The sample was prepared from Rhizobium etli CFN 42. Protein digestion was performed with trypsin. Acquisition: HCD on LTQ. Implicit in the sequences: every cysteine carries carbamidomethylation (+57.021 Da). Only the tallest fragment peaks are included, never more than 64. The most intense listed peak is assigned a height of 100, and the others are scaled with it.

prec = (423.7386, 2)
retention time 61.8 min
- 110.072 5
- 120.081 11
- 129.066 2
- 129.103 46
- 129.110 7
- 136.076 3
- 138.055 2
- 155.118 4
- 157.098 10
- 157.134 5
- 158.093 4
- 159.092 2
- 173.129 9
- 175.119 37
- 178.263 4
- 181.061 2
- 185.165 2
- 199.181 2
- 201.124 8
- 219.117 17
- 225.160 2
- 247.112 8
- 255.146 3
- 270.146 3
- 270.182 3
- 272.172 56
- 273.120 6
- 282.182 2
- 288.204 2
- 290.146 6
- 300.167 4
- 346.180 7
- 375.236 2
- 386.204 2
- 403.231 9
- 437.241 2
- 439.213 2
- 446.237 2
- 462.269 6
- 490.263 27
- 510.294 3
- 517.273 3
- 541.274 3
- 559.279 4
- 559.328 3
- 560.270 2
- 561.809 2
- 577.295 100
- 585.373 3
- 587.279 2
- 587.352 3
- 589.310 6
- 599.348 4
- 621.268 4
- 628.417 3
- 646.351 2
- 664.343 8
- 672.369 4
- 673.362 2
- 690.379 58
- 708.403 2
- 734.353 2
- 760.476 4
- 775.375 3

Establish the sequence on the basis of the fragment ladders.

Given a precursor m/z of 423.7386 and a charge of 2+, the neutral mass equals 845.463 Da.

y ions, from the C-terminus, starting at water plus a proton (19.018):
y1 175.119: +156.101 = R
y2 290.146: +115.027 = D
y3 403.231: +113.085 = L/I
y4 490.263: +87.032 = S
y5 577.295: +87.032 = S
y6 690.379: +113.084 = L/I
Delta (MH+ - last y): 156.09 = a gap (could be R, or G + V, in either order)

The b series is read from the N-terminus and starts from a proton (1.007):
b 157.098: +156.091 = a gap (could be R, or G + V, in either order)
b 270.182: +113.084 = L/I

What the steps support is {156.091}LSSLDR; they leave the rest open. Leu and Ile weigh the same, so both are written L.

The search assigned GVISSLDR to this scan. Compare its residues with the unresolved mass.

Gap 156.091 -> GV (156.090)
The whole peptide comes to 845.461 Da, against 845.463 measured.

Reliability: 99%
Fragment ions: 129.103 = a2; 157.098 = b2; 158.093 = y1-NH3; 173.129 = int(IS-CO); 175.119 = y1; 201.124 = int(IS); 270.182 = b3; 273.120 = y2-NH3; 290.146 = y2; 386.204 = y3-NH3; 403.231 = y3; 490.263 = y4; 559.279 = y5-H2O; 560.270 = y5-NH3; 577.295 = y5; 690.379 = y6